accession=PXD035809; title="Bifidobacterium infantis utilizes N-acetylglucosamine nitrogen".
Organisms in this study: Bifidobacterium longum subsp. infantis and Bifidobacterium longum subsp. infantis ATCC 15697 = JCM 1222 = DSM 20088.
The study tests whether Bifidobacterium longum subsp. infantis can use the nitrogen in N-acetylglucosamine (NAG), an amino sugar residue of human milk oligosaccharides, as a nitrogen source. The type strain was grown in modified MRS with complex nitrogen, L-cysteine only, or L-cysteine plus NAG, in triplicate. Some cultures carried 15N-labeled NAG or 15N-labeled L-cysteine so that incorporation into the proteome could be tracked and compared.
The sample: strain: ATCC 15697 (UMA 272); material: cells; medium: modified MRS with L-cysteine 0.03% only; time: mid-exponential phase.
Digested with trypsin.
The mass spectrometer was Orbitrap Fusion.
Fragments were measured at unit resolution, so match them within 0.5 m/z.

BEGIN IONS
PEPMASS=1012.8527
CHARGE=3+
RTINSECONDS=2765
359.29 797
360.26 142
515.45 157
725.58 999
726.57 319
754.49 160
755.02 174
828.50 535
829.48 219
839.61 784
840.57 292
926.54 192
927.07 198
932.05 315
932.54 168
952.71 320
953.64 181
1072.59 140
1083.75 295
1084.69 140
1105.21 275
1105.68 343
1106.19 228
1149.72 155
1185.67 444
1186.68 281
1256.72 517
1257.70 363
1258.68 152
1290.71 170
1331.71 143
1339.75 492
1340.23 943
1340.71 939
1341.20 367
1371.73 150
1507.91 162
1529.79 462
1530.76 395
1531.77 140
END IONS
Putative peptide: ILPEEDMPFLADGTPVDIMLNPLGVPSR (0.90)
Modified residues: none; Mass error: +0.5 ppm; Explained intensity: 68%; Bonds covered: 12 of 27; Protein: DNA-directed RNA polymerase subunit beta (rpoB, B7GUG7); Protein positions: 899-926; Protein's organism: Bifidobacterium longum; Precursor neutral mass: 3035.536 Da; Order taken from the database: I1-M7, P8-F9, G13-T14, P15-I18, P22-L23, G24-V25, P26-R28
Fragment matches:
- 359.29: y3
- 515.45: y5
- 725.58: y7
- 839.61: y8
- 952.71: y9
- 1083.75: y10
- 1507.91: y14
- 754.49: y14^2+
- 926.54: y18^2+
- 1105.21: y21^2+
- 828.50: b7
- 1072.59: b9
- 1185.67: b10
- 1256.72: b11
- 1371.73: b12
- 1529.79: b14
- 1339.75: b25^2+
- 360.26: y3 isotope
- 726.57: y7 isotope
- 829.48: b7 isotope
- 840.57: y8 isotope
- 953.64: y9 isotope
- 1084.69: y10 isotope
- 1186.68: b10 isotope
- 1257.70: b11 isotope
- 1530.76: b14 isotope